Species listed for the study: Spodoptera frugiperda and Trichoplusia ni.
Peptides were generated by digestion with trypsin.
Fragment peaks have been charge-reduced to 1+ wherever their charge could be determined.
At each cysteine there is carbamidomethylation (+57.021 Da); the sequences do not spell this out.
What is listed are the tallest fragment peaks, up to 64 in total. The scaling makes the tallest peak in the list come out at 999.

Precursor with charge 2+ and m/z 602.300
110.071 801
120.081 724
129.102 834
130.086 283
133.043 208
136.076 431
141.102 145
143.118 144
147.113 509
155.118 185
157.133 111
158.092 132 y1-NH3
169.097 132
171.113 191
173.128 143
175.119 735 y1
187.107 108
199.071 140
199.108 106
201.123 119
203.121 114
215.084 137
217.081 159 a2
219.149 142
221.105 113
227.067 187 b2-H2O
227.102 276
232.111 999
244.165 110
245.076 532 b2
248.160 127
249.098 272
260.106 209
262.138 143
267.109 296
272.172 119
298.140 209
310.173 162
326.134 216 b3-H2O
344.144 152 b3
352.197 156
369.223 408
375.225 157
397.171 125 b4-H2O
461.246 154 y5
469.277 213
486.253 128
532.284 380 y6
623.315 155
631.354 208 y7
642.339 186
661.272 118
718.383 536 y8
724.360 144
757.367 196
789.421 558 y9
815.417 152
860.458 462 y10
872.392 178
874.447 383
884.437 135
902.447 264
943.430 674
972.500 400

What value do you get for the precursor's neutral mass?
That works out to 1202.585 Da: (m/z − 1.00728) × 2.

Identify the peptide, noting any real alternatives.
EDVAASVAAAGSR, almost certain, 99%

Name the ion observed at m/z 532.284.
Ion y6 is the peak at m/z 532.284: the last 6 residues (AAAGSR), charge 1+.

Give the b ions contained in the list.
b2 and b3.

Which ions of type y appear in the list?
y1, y5, y6, y7, y8, y9 and y10.